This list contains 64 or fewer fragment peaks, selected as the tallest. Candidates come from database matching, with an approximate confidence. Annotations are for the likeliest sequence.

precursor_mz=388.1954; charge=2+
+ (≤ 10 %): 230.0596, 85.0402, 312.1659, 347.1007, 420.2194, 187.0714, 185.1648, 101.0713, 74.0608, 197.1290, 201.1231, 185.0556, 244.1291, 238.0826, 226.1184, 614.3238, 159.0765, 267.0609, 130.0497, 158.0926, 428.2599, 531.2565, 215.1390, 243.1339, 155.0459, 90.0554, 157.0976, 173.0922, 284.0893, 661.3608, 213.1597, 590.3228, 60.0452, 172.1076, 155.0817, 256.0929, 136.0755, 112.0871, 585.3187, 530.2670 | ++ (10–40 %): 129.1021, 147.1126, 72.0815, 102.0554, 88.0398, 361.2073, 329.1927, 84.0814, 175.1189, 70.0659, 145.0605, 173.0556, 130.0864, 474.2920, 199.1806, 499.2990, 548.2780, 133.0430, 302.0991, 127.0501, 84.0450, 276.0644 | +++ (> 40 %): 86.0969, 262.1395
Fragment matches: 147.1126 y(1) +K, 262.1395 y(2) +D, 361.2073 y(3) +V, 474.2920 y(4) +I, 173.0556 b(2) +DG, 302.0991 b(3) +E, 129.1021 y(1)-H2O, 130.0864 y(1)-NH3, 244.1291 y(2)-H2O, 585.3187 y(5)-H2O, 155.0459 b(2)-H2O, 284.0893 b(3)-H2O, 88.0398 a(1), 145.0605 a(2), 159.0765 internal-GE-CO, 185.1648 internal-IV-CO, 187.0714 internal-GE, 213.1597 internal-IV, 215.1390 internal-EI-CO, 243.1339 internal-EI, 72.0815 V immonium, 84.0450 E-H2O immonium, 84.0814 K-NH3 immonium, 86.0969 L/I immonium, 102.0554 E immonium
Best match: DGEIVDK (confident, 98%)
Mods: none
Share of listed intensity explained: 63%
Backbone bonds with an ion: 5 of 6
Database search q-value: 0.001
Organism: Glycine max
Precursor neutral mass: 774.376 Da
Stretches of unproven order: D1-G2

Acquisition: Sample from Glycine max. Sample details: material: leaf; setting: growth chamber, vermiculite; time: 28 days after planting. Enzyme used for proteolysis: trypsin. The instrument was Q Exactive HF.